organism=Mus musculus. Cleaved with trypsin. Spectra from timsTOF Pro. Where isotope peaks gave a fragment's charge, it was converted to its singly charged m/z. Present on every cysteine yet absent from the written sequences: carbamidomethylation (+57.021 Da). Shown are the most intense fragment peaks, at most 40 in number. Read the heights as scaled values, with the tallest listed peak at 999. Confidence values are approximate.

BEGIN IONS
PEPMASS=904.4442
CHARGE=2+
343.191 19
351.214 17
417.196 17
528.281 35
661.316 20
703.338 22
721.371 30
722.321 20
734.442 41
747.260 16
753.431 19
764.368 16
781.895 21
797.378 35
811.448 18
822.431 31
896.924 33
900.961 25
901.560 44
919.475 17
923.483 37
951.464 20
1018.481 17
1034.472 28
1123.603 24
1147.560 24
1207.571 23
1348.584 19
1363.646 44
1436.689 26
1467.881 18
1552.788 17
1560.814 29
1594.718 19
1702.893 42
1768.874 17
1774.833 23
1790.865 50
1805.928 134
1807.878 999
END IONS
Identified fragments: 1034.472 [y7], 1147.560 [y8 +L], 1363.646 [y10 +TD], 797.378 [y12++ +VM], 661.316 [b6], 1018.481 [b9 +LED], 528.281 [b5-H2O], 1807.878 [parent]
First choice: LTVMTDLEDKNEWK[hydroxyisobutyryl] [20%]; LTVMTDLEDK[hydroxyisobutyryl]NEWK [15%]
Positional isomers that this scan does not fully resolve.
Neutral mass: 1806.874 Da